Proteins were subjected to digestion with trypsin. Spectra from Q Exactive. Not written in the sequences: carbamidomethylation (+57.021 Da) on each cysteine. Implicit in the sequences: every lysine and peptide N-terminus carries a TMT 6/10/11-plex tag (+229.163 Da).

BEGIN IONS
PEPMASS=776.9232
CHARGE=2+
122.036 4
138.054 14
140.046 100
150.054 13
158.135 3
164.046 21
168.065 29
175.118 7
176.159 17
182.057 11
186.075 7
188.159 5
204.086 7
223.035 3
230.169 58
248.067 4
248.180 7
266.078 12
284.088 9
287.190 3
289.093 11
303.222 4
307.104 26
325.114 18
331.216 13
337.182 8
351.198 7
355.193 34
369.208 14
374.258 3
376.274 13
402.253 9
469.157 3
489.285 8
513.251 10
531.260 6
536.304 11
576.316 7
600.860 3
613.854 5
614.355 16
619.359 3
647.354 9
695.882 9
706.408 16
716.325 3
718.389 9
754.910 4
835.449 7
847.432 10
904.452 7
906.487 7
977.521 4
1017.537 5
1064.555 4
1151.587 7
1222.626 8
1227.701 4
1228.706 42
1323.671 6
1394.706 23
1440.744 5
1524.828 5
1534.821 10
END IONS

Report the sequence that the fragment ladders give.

Since the precursor at m/z 776.9232 has charge 2+, its neutral mass is 1551.832 Da.

Reading the y ions from the C-terminus, with water plus a proton (19.018) as the start:
y1 376.274: +357.256 = K(+229.16)
y2 536.304: +160.030 = C(+57.02)
y4 706.408: +170.104 = maybe A + V, or G + L/I; order not shown
y5 835.449: +129.041 = E
y6 906.487: +71.038 = A
y7 977.521: +71.034 = A
y8 1064.555: +87.034 = S
y9 1151.587: +87.032 = S
y10 1222.626: +71.039 = A
From the last y ion to the whole peptide (MH+): 330.21 = T with the terminal +229.16

b ladder (N-terminus first), start = proton (1.007):
b1 331.216: +330.209 = T with the terminal +229.16
b2 402.253: +71.037 = A
b3 489.285: +87.032 = S
b4 576.316: +87.031 = S
b5 647.354: +71.038 = A
b6 718.389: +71.035 = A
b7 847.432: +129.043 = E
b8 904.452: +57.020 = G
b9 1017.537: +113.085 = L/I
Final b -> MH+ less water: 517.29 = maybe C(+57.02) + K(+229.16); order not shown

The peptide assignment is TASSAAEGLCK, for which the calculated mass is 1551.833 Da. The ladders do not distinguish L from I.

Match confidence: 0.99
Ion assignments: 376.27 y1 | 536.30 y2 | 706.41 y4 | 835.45 y5 | 906.49 y6 | 977.52 y7 | 1064.56 y8 | 1151.59 y9 | 1222.63 y10 | 331.22 b1 | 402.25 b2 | 489.29 b3 | 576.32 b4 | 647.35 b5 | 718.39 b6 | 847.43 b7 | 904.45 b8 | 1017.54 b9 | 303.22 a1 | 374.26 a2 | 619.36 a5 | 230.17 whole tag